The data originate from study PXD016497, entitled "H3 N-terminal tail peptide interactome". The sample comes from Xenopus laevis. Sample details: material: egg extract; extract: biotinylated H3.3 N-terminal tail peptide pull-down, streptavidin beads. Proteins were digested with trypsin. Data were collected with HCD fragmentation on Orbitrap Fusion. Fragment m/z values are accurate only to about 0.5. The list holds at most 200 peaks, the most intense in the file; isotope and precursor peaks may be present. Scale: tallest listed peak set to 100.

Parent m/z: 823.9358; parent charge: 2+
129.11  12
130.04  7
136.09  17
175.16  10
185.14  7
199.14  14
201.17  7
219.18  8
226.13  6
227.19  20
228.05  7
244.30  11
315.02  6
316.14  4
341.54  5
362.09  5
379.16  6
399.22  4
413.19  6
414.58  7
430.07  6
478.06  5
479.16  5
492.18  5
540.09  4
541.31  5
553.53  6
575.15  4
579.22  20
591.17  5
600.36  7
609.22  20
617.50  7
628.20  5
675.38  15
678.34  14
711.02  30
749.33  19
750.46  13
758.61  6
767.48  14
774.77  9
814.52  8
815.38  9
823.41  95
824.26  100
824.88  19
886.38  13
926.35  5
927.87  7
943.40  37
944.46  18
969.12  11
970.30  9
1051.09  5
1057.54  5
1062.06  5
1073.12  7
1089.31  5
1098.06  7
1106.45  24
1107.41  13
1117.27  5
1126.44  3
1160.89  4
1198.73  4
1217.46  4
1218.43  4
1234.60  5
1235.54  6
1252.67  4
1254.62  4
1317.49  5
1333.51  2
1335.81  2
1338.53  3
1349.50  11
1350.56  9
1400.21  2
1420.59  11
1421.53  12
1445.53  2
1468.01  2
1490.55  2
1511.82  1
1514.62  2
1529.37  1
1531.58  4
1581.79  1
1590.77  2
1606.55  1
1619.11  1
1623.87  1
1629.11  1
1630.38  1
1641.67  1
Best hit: ILADQYGHAVSLFGR [confident, 99%]
Molecular formula: C75H115N21O21
Theoretical neutral mass: 1645.8576 Da
Mass error: -0.4 ppm
Intensity explained: 39%
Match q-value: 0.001
Species: Xenopus laevis
Observed mass: 1645.857 Da
Specificity: one end was not made by the enzyme
Fragment annotation:
mz,ion
175.16,y1
379.16,y3
492.18,y4
579.22,y5
678.34,y6
749.33,y7
886.38,y8
943.40,y9
1106.45,y10
1234.60,y11
1349.50,y12
675.38,y12 2+
1420.59,y13
711.02,y13 2+
767.48,y14 2+
227.19,b2
413.19,b4
541.31,b5
362.09,y3-NH3
926.35,y9-NH3
1217.46,y11-NH3
199.14,a2
136.09,imm(Y)
944.46,y9 13C
1107.41,y10 13C
1350.56,y12 13C
1421.53,y13 13C